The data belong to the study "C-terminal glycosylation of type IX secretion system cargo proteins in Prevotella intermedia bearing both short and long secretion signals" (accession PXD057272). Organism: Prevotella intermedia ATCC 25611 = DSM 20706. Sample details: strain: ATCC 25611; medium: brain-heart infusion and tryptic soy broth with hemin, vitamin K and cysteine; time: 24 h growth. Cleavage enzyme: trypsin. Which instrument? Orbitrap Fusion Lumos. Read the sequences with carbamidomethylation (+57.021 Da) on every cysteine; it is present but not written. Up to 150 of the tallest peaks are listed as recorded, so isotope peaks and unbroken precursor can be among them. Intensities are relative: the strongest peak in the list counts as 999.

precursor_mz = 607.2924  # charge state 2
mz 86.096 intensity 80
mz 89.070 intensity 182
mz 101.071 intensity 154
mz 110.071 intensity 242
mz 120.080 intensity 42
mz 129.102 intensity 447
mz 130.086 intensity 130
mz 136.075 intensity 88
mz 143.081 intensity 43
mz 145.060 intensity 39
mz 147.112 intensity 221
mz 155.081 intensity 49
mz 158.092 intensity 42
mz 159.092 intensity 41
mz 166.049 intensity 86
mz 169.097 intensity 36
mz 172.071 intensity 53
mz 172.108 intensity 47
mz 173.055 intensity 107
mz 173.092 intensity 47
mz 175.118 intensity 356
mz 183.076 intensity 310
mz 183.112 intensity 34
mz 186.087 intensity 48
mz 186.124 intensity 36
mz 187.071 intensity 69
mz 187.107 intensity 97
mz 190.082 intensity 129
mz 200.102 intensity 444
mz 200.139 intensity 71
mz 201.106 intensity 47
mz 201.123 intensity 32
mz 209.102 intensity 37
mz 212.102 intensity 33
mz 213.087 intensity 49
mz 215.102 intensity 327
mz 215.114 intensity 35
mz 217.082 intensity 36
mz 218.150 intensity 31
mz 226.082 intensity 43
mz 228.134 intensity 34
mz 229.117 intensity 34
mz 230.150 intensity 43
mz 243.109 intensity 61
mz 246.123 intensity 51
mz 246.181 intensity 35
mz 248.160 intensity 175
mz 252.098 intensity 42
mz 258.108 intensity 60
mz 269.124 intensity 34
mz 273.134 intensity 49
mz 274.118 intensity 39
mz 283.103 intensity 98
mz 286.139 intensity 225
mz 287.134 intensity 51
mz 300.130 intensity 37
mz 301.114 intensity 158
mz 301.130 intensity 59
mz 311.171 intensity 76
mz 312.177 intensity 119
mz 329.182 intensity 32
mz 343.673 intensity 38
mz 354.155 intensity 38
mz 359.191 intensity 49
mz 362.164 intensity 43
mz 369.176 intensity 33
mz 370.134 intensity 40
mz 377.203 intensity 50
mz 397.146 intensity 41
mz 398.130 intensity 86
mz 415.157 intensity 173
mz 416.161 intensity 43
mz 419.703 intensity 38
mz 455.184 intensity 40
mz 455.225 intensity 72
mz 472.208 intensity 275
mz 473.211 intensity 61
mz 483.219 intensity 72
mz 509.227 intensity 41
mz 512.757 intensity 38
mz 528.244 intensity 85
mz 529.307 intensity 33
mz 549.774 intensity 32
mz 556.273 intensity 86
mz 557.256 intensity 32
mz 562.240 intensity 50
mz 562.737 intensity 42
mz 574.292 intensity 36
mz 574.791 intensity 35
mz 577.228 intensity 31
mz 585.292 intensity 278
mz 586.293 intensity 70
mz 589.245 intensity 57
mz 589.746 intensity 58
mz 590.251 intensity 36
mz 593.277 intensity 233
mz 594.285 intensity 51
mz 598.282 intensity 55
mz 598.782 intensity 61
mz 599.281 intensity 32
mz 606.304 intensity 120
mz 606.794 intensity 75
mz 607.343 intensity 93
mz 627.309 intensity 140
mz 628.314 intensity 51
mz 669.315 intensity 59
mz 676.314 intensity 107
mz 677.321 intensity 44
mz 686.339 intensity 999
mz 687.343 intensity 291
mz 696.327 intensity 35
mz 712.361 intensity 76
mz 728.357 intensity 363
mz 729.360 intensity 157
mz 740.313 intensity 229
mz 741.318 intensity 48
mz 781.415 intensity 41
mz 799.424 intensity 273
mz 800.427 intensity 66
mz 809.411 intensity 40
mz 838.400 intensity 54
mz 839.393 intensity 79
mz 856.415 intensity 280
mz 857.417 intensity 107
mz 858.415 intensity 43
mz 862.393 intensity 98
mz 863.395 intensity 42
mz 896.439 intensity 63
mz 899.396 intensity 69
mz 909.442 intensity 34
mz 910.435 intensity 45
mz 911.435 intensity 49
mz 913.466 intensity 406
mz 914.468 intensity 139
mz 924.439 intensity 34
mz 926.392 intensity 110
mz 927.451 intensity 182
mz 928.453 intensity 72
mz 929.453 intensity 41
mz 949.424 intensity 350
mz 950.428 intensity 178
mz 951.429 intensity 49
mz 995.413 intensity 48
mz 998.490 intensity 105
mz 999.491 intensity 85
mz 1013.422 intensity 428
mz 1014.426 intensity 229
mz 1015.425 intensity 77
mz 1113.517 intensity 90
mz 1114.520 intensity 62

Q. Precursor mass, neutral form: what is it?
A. Applying (m/z − 1.00728) × 2 yields 1212.570 Da.

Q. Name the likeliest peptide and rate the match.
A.
1) DGQNITICHR (prob. 99%)

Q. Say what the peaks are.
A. [(86.096, "Imm-L/I"), (101.071, "Imm-Q"), (110.071, "Imm-H"), (145.060, "a2"), (158.092, "y1-NH3"), (173.055, "b2"), (175.118, "y1"), (283.103, "b3-H2O"), (300.130, "int GQN"), (301.114, "b3"), (311.171, "int NIT-H2O"), (312.177, "y2"), (329.182, "int NIT"), (343.673, "y5^2"), (397.146, "b4-H2O"), (398.130, "b4-NH3"), (415.157, "b4"), (416.161, "b4+i"), (455.184, "y3-NH3"), (472.208, "y3"), (512.757, "y8-NH3^2"), (528.244, "b5"), (549.774, "y9^2"), (585.292, "y4"), (586.293, "y4+i"), (598.282, "parent-H2O^2"), (598.782, "parent-NH3^2"), (599.281, "parent-NH3^2+i"), (669.315, "y5-NH3"), (686.339, "y5"), (687.343, "y5+i"), (781.415, "y6-H2O"), (799.424, "y6"), (800.427, "y6+i"), (896.439, "y7-NH3"), (913.466, "y7"), (914.468, "y7+i")]
Probably co-isolated: AQSWM[+15.9949]SEETK (2+, m/z 606.76): y1 147.112, b2 200.102, y2 248.160, b3 287.134, y3 377.203, b4 473.211, y5 593.277, y6 740.313, y7 926.392, y8 1013.422